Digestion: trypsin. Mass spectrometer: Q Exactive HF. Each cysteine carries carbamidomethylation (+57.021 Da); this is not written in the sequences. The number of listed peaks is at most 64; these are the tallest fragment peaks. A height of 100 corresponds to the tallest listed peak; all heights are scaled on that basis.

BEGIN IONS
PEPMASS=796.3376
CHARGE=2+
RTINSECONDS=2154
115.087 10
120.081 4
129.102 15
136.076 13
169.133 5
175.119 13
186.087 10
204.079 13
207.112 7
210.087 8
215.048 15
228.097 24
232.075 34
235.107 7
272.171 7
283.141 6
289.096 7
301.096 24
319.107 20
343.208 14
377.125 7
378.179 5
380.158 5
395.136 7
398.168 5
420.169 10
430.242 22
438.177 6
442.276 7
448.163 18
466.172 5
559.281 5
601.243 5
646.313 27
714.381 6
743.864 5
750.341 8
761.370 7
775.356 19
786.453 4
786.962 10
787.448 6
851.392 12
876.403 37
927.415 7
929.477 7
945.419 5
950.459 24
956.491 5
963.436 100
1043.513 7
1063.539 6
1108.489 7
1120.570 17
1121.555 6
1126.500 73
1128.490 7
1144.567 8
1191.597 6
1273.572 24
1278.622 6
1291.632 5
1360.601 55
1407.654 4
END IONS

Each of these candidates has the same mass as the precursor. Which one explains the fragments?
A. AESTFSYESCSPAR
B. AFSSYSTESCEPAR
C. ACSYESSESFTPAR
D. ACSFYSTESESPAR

Answer: D
Matched b and y ions per candidate: 3 for A, 2 for B, 6 for C and 14 for D.

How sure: 99%
Peak identities: imm F (120.081) | imm Y (136.076) | y1 (175.119) | a2 (204.079) | internal SF-CO (207.112) | b2 (232.075) | internal SF (235.107) | b3-H2O (301.096) | b3 (319.107) | y3 (343.208) | internal CSF-H2O (377.125) | internal SFY-H2O (380.158) | internal CSF (395.136) | internal SFY (398.168) | y4 (430.242) | a4 (438.177) | b4-H2O (448.163) | b4 (466.172) | y5 (559.281) | y6 (646.313) | y7 (775.356) | y8 (876.403) | y9-H2O (945.419) | y9 (963.436) | y10-H2O (1108.489) | y10 (1126.500) | y11 (1273.572) | y12 (1360.601)